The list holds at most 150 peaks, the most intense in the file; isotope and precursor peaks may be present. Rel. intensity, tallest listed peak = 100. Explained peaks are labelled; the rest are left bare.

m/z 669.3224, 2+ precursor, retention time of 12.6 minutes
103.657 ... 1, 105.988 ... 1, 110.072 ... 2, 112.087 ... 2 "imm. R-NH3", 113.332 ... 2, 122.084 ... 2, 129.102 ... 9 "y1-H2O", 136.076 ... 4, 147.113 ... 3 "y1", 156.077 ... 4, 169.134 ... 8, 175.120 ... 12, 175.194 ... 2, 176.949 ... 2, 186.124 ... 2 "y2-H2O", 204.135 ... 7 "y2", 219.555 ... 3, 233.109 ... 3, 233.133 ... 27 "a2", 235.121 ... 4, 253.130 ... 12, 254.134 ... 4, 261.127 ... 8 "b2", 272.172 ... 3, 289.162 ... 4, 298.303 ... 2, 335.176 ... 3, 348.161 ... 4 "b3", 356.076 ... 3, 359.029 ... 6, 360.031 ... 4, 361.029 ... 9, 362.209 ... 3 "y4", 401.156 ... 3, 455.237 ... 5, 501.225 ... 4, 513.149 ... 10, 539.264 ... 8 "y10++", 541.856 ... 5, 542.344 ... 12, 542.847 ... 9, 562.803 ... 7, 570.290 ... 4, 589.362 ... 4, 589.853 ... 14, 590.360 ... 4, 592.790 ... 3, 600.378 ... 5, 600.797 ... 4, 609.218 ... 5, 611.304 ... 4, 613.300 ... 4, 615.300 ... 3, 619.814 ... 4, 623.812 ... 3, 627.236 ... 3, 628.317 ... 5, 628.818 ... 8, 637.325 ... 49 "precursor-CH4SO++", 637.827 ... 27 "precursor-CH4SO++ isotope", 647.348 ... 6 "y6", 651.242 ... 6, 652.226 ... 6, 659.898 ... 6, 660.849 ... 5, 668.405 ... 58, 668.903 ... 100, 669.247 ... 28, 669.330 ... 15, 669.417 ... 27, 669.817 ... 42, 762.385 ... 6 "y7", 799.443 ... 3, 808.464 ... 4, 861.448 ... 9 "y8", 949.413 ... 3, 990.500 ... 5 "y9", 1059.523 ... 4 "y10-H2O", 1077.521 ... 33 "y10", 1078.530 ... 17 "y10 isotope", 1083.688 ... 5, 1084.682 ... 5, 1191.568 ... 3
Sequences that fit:
1) M[+15.9949]ISEVDREGTGK (confident, 99%)
Mods: oxidation on M1
Precursor error: +0.7 ppm
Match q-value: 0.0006
Order not fixed by the main ion series: M1-I2, R7-E8, G9-T10

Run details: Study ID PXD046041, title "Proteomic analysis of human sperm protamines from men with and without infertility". The analysed material came from Homo sapiens. The sample: material: sperm; extract: acid-extracted protamines, gel bands of protamine 1 and 2. Digest: trypsin. MS/MS acquired on Orbitrap Fusion Lumos.